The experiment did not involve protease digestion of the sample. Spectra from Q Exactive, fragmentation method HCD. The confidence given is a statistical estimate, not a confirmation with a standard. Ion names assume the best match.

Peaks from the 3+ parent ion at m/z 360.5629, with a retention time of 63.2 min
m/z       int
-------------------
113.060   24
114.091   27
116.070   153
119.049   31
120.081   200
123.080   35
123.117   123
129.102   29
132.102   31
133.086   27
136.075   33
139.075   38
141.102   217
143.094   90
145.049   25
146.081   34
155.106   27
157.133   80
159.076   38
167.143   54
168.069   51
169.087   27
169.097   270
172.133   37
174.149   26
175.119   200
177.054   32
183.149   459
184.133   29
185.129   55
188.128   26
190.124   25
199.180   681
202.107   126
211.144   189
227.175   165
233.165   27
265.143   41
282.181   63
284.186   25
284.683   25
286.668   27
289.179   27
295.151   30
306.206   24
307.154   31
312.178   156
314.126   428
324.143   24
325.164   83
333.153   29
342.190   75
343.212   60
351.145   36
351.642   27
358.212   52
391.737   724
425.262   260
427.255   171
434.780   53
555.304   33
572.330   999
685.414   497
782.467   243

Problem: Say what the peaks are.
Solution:
y1 +R 175.119
y2 +H 312.178
y3 +L 425.262
y4 +F 572.330
y4++ 286.668
y5 +I 685.414
y5++ 343.212
y6 +P 782.467
y6++ 391.737
y7++ +A 427.255
b2 +LI 227.175
y2-NH3 295.151
y4-NH3 555.304
a2 199.180
int AP-CO 141.102
int IA-CO 157.133
int AP 169.097
int PI-CO 183.149
int IA 185.129
int PI 211.144
int IAP 282.181
int PIF 358.212
Imm-F 120.081

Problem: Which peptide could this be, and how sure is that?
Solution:
1) LIAPIFLHR [99%]

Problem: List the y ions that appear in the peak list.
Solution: y1, y2, y3, y4, y5, y6 and y7.